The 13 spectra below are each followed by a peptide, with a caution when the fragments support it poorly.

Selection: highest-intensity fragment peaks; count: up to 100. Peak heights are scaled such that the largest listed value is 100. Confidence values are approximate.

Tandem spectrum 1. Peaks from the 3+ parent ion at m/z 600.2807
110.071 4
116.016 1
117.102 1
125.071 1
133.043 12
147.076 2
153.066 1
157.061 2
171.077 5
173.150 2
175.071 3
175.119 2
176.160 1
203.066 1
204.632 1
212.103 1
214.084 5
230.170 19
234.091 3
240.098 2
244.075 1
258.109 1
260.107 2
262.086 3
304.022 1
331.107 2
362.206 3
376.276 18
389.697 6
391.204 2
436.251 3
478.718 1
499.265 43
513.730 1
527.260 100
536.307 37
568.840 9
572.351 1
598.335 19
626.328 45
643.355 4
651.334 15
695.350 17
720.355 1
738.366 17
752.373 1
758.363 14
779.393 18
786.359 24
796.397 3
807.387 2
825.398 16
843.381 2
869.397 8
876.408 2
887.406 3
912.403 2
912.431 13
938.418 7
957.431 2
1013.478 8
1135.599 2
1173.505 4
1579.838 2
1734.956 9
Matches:
#1 [TMT6plex]-C[Carbamidomethyl]HVC[Carbamidomethyl]TSSSN[Deamidated]C[Carbamidomethyl]K[TMT6plex], probability 0.99
Molecular formula: C65[13C]8H121N19[15N]2O25S3
Assignments: 527.26 -> b(2); 626.33 -> b(3); 499.27 -> a(2); 536.31 -> y(2); 786.36 -> b(4); 230.17 -> whole tag; 598.34 -> a(3); 376.28 -> y(1); 738.37 -> y(4); 825.40 -> y(5); 651.33 -> y(3); 758.36 -> a(4); 912.43 -> y(6); 133.04 -> Imm-C(cam); 1013.48 -> y(7); 869.40 -> b(5)-H2O; 110.07 -> Imm-H; 1173.51 -> y(8); 362.21 -> a(1); 234.09 -> int. C[Carbamidomethyl]T-CO; 887.41 -> b(5); 262.09 -> int. C[Carbamidomethyl]T; 175.07 -> int. SS; 157.06 -> int. SS-H2O; 260.11 -> int. VC[Carbamidomethyl]; 807.39 -> y(5)-H2O; 147.08 -> int. SS-CO; 244.08 -> int. C[Carbamidomethyl]T-H2O; 478.72 -> b(6)-H2O^2+; 720.36 -> y(4)-H2O; 203.07 -> int. SN[Deamidated]

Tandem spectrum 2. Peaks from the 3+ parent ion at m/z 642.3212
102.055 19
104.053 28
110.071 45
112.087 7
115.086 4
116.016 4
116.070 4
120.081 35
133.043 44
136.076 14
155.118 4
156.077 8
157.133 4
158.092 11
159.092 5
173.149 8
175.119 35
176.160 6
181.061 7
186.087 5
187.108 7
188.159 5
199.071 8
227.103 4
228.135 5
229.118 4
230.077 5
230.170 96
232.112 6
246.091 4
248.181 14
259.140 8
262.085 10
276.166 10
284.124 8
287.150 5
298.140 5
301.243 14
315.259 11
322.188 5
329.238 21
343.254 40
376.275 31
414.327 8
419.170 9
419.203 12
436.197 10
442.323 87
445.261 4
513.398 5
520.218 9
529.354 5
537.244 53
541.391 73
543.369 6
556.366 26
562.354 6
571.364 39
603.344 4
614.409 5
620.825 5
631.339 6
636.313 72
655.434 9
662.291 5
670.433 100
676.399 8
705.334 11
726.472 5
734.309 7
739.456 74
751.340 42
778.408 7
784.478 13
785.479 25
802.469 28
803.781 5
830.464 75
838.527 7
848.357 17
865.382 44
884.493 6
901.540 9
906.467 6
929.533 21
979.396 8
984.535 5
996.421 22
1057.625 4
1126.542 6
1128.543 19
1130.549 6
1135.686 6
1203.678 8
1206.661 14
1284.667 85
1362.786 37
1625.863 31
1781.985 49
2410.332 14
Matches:
#1 [TMT6plex]-LVVEC[Carbamidomethyl]VMNN[Deamidated]VTC[Carbamidomethyl]TR, probability 0.99
Molecular formula: C76[13C]4H138N21[15N]O26S3
Assignments: 670.43 -> b(4); 230.17 -> whole tag; 442.32 -> b(2); 830.46 -> b(5); 541.39 -> b(3); 636.31 -> y(5); 537.24 -> y(4); 133.04 -> Imm-C(cam); 865.38 -> y(7); 751.34 -> y(6); 343.25 -> b(1); 175.12 -> y(1); 104.05 -> Imm-M; 802.47 -> a(5); 996.42 -> y(8); 929.53 -> b(6); 102.06 -> Imm-E; 848.36 -> y(7)-NH3; 158.09 -> y(1)-NH3; 315.26 -> a(1); 436.20 -> y(3); 276.17 -> y(2); 262.09 -> int. TC[Carbamidomethyl]; 901.54 -> a(6); 520.22 -> y(4)-NH3; 419.17 -> y(3)-NH3; 979.40 -> y(8)-NH3; 414.33 -> a(2); 259.14 -> y(2)-NH3; 734.31 -> y(6)-NH3; 112.09 -> Imm-R-NH3; 230.08 -> int. NN[Deamidated]; 513.40 -> a(3); 246.09 -> int. MN; 229.12 -> int. VE

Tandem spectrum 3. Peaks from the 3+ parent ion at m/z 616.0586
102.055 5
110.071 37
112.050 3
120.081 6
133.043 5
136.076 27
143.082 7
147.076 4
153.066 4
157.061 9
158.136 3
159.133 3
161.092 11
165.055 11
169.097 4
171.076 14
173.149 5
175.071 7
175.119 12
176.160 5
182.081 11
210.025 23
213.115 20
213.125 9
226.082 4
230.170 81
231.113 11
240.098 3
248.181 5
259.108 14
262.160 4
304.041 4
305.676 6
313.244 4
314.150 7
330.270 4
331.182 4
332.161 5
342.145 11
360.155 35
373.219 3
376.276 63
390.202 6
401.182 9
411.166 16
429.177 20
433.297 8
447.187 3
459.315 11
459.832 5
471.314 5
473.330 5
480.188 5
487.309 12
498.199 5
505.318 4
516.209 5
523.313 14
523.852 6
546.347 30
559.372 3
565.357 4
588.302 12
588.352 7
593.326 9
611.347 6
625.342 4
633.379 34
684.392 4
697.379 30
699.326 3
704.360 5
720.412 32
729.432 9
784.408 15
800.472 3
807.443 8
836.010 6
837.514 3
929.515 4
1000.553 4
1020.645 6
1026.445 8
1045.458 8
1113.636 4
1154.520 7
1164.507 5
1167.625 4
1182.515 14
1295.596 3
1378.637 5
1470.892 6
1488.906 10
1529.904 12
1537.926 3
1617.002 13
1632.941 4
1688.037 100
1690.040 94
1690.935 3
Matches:
#1 K[TMT6plex]EELAEALK[TMT6plex]K[TMT6plex], probability 0.85
#2 [TMT6plex]-KEELAEALK[TMT6plex]K[TMT6plex], probability 0.05
Molecular formula: C75[13C]12H151N16[15N]3O23
Assignments (best match): 230.17 -> whole tag; 376.28 -> y(1); 487.31 -> b(2); 459.32 -> a(2); 1488.91 -> y(9); 729.43 -> b(4); 588.35 -> a(3); 1470.89 -> b(9); 523.85 -> y(5)^2+; 102.06 -> Imm-E; 929.52 -> b(6); 330.27 -> a(1); 1113.64 -> b(8); 1000.55 -> b(7); 559.37 -> y(6)^2+; 800.47 -> b(5)

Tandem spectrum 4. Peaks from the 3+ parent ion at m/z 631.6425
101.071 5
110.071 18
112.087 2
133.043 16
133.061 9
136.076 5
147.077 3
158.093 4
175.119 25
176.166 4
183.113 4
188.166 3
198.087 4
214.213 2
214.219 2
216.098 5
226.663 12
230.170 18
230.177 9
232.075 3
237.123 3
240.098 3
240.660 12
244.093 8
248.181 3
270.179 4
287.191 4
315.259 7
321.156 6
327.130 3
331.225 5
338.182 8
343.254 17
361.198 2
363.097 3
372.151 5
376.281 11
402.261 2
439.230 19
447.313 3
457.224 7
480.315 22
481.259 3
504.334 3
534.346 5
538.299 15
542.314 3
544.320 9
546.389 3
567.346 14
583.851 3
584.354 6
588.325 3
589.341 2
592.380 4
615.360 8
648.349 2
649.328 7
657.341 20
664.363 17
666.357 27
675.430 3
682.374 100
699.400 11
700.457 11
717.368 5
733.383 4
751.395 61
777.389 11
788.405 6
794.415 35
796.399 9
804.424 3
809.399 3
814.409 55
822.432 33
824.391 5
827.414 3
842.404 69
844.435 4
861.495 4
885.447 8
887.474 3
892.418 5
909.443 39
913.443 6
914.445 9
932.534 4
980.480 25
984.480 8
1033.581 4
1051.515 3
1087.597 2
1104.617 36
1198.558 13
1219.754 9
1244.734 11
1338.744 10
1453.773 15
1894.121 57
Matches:
#1 [TMT6plex]-IHSDC[Carbamidomethyl]AAN[Deamidated]QQVTYR, probability 0.99
Molecular formula: C76[13C]4H126N23[15N]O27S
Assignments: 682.37 -> b(4); 842.40 -> b(5); 814.41 -> a(5); 909.44 -> y(7); 794.42 -> y(6); 666.36 -> y(5); 175.12 -> y(1); 980.48 -> y(8); 480.32 -> b(2); 439.23 -> y(3); 110.07 -> Imm-H; 230.17 -> whole tag; 664.36 -> b(4)-H2O; 343.25 -> b(1); 133.04 -> Imm-C(cam); 538.30 -> y(4); 567.35 -> b(3); 240.66 -> b(2)^2+; 777.39 -> y(6)-NH3; 338.18 -> y(2); 984.48 -> b(7); 885.45 -> a(6); 244.09 -> int. N[Deamidated]Q; 457.22 -> b(6)^2+; 315.26 -> a(1); 649.33 -> y(5)-NH3; 321.16 -> y(2)-NH3; 913.44 -> b(6); 216.10 -> int. N[Deamidated]Q-CO; 101.07 -> Imm-Q; 136.08 -> Imm-Y; 372.15 -> int. N[Deamidated]QQ; 824.39 -> b(5)-H2O; 892.42 -> y(7)-NH3; 158.09 -> y(1)-NH3; 1051.52 -> y(9); 363.10 -> int. SDC[Carbamidomethyl]; 232.08 -> int. C[Carbamidomethyl]A; 112.09 -> Imm-R-NH3; 648.35 -> y(5)-H2O

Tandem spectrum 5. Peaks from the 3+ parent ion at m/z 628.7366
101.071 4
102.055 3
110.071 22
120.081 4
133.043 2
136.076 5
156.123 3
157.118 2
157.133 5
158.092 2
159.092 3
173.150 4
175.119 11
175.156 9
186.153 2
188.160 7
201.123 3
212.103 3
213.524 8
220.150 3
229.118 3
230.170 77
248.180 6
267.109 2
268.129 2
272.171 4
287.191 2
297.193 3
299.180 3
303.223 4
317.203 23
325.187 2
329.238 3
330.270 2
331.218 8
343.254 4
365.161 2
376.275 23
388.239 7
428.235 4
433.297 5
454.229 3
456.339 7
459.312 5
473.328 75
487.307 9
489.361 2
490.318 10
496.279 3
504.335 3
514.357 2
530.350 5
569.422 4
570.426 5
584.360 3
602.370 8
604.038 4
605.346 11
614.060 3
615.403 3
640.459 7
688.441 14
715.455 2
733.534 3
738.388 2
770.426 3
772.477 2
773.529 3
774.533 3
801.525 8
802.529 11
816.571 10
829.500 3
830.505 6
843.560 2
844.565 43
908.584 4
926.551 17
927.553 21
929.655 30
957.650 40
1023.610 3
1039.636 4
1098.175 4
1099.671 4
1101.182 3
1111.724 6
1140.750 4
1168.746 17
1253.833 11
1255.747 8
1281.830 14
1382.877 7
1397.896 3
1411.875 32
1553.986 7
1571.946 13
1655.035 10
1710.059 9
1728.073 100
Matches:
#1 [TMT6plex]-TGVK[TMT6plex]LPGGLEPK[TMT6plex] isolated at M+1, probability 0.99
Molecular formula: C78[13C]12H154N17[15N]3O22
Assignments: 230.17 -> whole tag; 473.33 -> y(2); 844.57 -> b(4); 957.65 -> b(5); 929.66 -> a(5); 376.28 -> y(1); 927.55 -> y(7) isotope; 926.55 -> y(7); 1168.75 -> b(8); 1281.83 -> b(9); 1253.83 -> a(9); 816.57 -> a(4); 487.31 -> b(3); 331.22 -> b(1); 602.37 -> y(3); 388.24 -> b(2); 830.51 -> y(6) isotope; 1111.72 -> b(7); 459.31 -> a(3); 1039.64 -> y(8); 303.22 -> a(1); 1140.75 -> a(8); 584.36 -> y(3)-H2O; 212.10 -> int. PGG; 829.50 -> y(6); 454.23 -> int. PGGLE; 102.06 -> Imm-E; 514.36 -> int. GVK[TMT6plex]; 772.48 -> y(5); 715.46 -> y(4); 325.19 -> int. LPGG

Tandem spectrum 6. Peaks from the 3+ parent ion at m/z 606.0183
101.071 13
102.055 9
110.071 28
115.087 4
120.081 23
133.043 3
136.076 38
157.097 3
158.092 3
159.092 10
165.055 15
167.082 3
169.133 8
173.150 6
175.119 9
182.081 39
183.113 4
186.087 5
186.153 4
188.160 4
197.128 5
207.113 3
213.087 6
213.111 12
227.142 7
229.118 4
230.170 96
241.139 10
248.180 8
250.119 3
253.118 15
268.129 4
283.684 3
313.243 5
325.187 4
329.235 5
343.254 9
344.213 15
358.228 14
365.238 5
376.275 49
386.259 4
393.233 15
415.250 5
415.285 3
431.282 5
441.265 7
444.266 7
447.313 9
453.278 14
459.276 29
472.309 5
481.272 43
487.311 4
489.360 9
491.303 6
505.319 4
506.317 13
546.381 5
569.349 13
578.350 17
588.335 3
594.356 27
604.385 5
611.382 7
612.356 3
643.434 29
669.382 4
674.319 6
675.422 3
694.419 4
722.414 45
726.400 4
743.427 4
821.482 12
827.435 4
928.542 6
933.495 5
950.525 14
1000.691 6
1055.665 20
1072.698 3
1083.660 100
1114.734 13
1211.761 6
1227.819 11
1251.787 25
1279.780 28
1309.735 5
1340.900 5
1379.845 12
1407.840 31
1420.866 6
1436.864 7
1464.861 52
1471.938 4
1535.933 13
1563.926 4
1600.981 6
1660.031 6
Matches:
#1 [TMT6plex]-YIYGK[TMT6plex]PVQGVAY, probability 0.99
Molecular formula: C82[13C]8H136N16[15N]2O21
Assignments: 1083.66 -> b(5); 230.17 -> whole tag; 1464.86 -> b(9); 182.08 -> y(1); 136.08 -> Imm-Y; 1407.84 -> b(8); 1279.78 -> b(7); 1251.79 -> a(7); 1055.67 -> a(5); 578.35 -> int. YGK[TMT6plex]; 253.12 -> y(2); 393.23 -> b(1); 101.07 -> Imm-Q; 506.32 -> b(2); 1535.93 -> a(10); 1379.85 -> a(8); 1436.86 -> a(9); 365.24 -> a(1); 325.19 -> int. PVQ; 669.38 -> b(3); 1563.93 -> b(10); 726.40 -> b(4)

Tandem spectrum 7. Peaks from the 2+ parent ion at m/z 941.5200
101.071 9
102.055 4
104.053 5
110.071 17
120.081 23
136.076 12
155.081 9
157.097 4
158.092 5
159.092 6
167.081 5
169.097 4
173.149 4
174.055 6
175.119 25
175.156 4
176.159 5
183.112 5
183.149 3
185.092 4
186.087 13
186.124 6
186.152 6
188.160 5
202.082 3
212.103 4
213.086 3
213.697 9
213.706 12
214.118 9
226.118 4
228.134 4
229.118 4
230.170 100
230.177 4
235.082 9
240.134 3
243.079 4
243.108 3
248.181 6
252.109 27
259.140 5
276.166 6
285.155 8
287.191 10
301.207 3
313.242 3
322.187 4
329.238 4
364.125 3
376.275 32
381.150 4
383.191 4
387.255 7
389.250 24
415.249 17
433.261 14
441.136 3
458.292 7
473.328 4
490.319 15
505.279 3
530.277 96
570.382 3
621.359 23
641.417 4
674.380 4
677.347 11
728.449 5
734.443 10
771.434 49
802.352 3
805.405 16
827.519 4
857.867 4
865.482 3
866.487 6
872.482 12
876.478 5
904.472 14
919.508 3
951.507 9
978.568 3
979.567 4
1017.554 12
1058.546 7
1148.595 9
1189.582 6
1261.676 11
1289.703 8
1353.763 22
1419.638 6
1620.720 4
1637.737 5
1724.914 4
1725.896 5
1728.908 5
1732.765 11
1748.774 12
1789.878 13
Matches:
#1 [TMT6plex]-GQN[Deamidated]FQVLMIMNK[TMT6plex], probability 0.99
Molecular formula: C78[13C]8H142N18[15N]2O22S2
Assignments: 230.17 -> whole tag; 530.28 -> b(3); 376.28 -> y(1); 621.36 -> y(3); 120.08 -> Imm-F; 415.25 -> b(2); 805.41 -> b(5); 490.32 -> y(2); 904.47 -> b(6); 1017.55 -> b(7); 677.35 -> b(4); 1261.68 -> b(9); 287.19 -> b(1); 734.44 -> y(4); 1148.60 -> b(8); 101.07 -> Imm-Q; 387.26 -> a(2); 876.48 -> a(6); 104.05 -> Imm-M; 865.48 -> y(5); 978.57 -> y(6)

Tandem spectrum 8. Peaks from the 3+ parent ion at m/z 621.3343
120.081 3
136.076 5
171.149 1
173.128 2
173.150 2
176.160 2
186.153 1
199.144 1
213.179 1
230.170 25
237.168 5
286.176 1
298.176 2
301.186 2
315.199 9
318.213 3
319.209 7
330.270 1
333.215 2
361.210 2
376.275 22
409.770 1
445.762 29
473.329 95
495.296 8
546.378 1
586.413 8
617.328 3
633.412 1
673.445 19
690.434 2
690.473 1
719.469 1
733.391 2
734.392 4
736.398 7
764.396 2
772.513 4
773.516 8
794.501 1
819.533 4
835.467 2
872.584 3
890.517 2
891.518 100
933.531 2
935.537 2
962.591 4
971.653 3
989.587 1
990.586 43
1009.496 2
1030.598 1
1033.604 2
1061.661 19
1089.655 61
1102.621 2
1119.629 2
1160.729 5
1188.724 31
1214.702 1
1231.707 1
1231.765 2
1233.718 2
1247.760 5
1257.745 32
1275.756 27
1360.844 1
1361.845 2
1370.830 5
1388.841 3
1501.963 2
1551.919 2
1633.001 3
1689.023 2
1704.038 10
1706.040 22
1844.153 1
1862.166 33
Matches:
#1 [TMT6plex]-IGC[Carbamidomethyl]GFSTGYGSAVK[TMT6plex], probability 0.90
Molecular formula: C77[13C]8H134N18[15N]2O24S
Assignments: 230.17 -> whole tag; 376.28 -> y(1); 736.40 -> a(5); 136.08 -> Imm-Y; 617.33 -> b(4); 120.08 -> Imm-F; 690.43 -> y(5); 764.40 -> b(5); 1009.50 -> b(8); 546.38 -> y(3); 633.41 -> y(4)

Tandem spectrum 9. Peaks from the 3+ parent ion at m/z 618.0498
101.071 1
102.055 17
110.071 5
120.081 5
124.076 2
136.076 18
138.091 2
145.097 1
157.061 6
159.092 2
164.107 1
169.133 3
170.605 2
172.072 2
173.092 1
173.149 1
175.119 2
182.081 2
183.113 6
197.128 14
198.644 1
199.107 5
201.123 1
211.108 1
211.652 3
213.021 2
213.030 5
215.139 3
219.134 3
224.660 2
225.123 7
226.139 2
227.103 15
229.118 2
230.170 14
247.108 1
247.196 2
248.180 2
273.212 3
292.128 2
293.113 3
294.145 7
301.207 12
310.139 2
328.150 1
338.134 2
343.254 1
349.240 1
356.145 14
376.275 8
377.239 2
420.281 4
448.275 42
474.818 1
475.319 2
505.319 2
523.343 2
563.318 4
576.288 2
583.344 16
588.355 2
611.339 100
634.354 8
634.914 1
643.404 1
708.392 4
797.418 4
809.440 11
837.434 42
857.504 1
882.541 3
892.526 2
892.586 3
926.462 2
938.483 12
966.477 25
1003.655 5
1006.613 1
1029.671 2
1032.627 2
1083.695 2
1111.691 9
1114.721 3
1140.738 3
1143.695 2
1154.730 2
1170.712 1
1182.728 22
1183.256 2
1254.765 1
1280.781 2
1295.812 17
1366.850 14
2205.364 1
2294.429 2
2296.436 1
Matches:
#1 [TMT6plex]-IK[TMT6plex]TFYALAPVATV, probability 0.85
#2 other, probability 0.15
Molecular formula: C84[13C]8H148N16[15N]2O21
Assignments: 1182.73 -> b(6); 136.08 -> Imm-Y; 1295.81 -> b(7); 230.17 -> whole tag; 1366.85 -> b(8); 1111.69 -> b(5); 120.08 -> Imm-F; 219.13 -> y(2); 1154.73 -> a(6); 1083.70 -> a(5); 474.82 -> b(4)^2+; 201.12 -> y(2)-H2O; 343.25 -> b(1)

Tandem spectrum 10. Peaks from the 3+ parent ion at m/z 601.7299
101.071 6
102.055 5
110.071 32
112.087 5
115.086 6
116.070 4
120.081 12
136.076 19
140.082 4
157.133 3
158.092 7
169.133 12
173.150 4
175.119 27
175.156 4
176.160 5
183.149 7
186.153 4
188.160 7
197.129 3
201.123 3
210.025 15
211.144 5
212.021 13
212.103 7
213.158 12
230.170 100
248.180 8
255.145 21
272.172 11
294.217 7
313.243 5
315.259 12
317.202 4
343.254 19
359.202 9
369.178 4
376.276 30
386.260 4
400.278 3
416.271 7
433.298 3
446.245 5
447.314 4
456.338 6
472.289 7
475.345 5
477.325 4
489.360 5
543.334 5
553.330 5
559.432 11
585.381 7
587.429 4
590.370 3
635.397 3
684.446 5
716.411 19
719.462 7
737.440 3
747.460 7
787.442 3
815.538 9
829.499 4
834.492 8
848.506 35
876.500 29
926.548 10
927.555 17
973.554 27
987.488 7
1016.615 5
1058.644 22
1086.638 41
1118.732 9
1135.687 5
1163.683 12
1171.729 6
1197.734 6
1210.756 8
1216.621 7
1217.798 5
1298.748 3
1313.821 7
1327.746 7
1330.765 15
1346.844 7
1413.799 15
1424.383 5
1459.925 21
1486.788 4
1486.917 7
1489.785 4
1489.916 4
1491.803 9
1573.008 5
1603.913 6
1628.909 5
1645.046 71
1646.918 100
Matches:
#1 [TMT6plex]-IIEVSGQK[TMT6plex]IK[TMT6plex] isolated at M+1, probability 0.75
#2 other, probability 0.25
Assignments: 230.17 -> whole tag; 376.28 -> y(1); 1459.93 -> y(9); 343.25 -> b(1); 315.26 -> a(1); 1118.73 -> y(6); 1313.82 -> b(8); 1346.84 -> y(8); 585.38 -> b(3); 456.34 -> b(2); 101.07 -> Imm-Q; 1217.80 -> y(7); 489.36 -> y(2); 102.06 -> Imm-E; 684.45 -> b(4)

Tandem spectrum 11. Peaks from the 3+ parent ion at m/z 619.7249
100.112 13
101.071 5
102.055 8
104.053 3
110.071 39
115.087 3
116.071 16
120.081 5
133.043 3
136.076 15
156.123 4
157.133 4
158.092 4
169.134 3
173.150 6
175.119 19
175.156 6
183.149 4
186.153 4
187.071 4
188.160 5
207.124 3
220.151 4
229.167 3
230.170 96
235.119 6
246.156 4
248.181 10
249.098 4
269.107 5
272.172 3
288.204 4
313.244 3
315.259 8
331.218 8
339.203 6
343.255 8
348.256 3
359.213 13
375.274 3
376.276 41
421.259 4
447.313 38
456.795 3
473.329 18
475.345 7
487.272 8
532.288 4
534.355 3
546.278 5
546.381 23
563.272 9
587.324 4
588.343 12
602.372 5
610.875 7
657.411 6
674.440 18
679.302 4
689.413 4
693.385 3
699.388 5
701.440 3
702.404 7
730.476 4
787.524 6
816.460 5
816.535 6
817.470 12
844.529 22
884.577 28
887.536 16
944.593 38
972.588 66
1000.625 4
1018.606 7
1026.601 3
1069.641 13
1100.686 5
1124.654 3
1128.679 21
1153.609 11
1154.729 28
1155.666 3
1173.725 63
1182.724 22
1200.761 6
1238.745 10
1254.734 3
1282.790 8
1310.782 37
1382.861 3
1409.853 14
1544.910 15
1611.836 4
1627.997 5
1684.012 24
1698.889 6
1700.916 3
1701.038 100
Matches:
#1 [TMT6plex]-EQK[TMT6plex]QPLQVAK[TMT6plex] isolated at M+1, probability 0.99
Molecular formula: C75[13C]12H149N18[15N]3O22
Assignments: 230.17 -> whole tag; 972.59 -> b(4); 376.28 -> y(1); 447.31 -> y(2); 944.59 -> a(4); 1310.78 -> b(7); 884.58 -> y(6); 1154.73 -> a(6); 546.38 -> y(3); 1182.72 -> b(6); 844.53 -> b(3); 674.44 -> y(4); 1409.85 -> b(8); 1069.64 -> b(5); 359.21 -> b(1); 487.27 -> b(2); 331.22 -> a(1); 1282.79 -> a(7); 102.06 -> Imm-E; 816.54 -> a(3); 657.41 -> y(4)-NH3; 339.20 -> int. QPL; 787.52 -> y(5); 101.07 -> Imm-Q

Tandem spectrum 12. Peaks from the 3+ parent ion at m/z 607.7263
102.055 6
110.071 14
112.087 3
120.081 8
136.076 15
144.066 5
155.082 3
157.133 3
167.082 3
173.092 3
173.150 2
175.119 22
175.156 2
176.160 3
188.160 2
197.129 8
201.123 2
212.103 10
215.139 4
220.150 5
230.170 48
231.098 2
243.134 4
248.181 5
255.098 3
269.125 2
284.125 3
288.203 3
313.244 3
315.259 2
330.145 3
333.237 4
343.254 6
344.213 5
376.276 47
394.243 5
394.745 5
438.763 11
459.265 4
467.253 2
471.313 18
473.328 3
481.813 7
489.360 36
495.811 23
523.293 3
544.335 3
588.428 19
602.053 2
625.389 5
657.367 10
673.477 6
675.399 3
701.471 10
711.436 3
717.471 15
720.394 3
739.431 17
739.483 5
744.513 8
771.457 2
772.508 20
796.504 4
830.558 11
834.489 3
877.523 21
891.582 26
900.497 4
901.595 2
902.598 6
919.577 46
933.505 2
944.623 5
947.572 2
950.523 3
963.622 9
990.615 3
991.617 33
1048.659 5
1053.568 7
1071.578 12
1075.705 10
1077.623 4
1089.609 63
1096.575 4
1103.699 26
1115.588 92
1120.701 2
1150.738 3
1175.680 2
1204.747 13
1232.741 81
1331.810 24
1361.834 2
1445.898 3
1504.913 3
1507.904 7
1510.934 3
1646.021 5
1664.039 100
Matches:
#1 [TMT6plex]-NK[TMT6plex]AFALEVIK[TMT6plex] isolated at M+1, probability 0.99
Molecular formula: C77[13C]12H149N16[15N]3O20
Assignments: 1232.74 -> b(7); 230.17 -> whole tag; 376.28 -> y(1); 919.58 -> b(4); 489.36 -> y(2); 991.62 -> b(5) isotope; 891.58 -> a(4); 1103.70 -> b(6); 1331.81 -> b(8); 495.81 -> b(5)^2+; 772.51 -> b(3); 588.43 -> y(3); 717.47 -> y(4); 1204.75 -> a(7); 830.56 -> y(5); 1075.71 -> a(6); 701.47 -> b(2); 744.51 -> a(3); 120.08 -> Imm-F; 673.48 -> a(2); 102.06 -> Imm-E; 902.60 -> y(6) isotope; 1048.66 -> y(7); 344.21 -> b(1); 990.62 -> b(5); 901.60 -> y(6)

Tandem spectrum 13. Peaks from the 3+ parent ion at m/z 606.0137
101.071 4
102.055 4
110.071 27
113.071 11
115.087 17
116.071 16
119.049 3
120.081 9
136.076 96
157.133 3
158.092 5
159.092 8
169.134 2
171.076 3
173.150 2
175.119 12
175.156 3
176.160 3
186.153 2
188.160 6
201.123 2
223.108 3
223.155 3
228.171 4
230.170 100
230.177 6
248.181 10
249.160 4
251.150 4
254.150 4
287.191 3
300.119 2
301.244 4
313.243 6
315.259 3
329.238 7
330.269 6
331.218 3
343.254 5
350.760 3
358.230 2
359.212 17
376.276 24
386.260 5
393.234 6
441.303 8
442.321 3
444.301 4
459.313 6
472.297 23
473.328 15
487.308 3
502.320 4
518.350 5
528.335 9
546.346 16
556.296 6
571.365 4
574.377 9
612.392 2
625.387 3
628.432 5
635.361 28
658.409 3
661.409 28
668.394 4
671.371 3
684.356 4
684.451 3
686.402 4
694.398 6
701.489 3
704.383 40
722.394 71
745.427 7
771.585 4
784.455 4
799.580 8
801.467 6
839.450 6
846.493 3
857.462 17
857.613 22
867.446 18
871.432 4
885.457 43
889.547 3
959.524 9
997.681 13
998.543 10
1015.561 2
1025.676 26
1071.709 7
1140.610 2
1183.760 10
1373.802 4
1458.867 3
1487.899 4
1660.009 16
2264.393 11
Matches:
#1 [TMT6plex]-ELYSYLRSTK[TMT6plex]P isolated at M+1, probability 0.90
Molecular formula: C78[13C]8H137N17[15N]2O23
Assignments: 230.17 -> whole tag; 136.08 -> Imm-Y; 722.39 -> b(4); 885.46 -> b(5); 704.38 -> b(4)-H2O; 635.36 -> b(3); 661.41 -> y(4); 472.30 -> b(2); 867.45 -> b(5)-H2O; 359.21 -> b(1); 857.46 -> a(5); 116.07 -> y(1); 546.35 -> int. STK[TMT6plex]; 473.33 -> y(2); 998.54 -> b(6); 528.34 -> int. STK[TMT6plex]-H2O; 574.38 -> y(3); 694.40 -> a(4); 444.30 -> a(2); 102.06 -> Imm-E; 331.22 -> a(1)

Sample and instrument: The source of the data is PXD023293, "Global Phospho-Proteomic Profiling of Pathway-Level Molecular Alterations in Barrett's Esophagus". Species of origin: Homo sapiens. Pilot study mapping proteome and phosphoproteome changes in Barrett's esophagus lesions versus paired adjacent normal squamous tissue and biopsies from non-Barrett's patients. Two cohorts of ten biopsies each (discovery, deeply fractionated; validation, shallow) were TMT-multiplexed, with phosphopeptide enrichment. Proteins were digested with trypsin. The measurements were made on Q Exactive HF-X. Note that fragments of known charge are reported as if singly charged.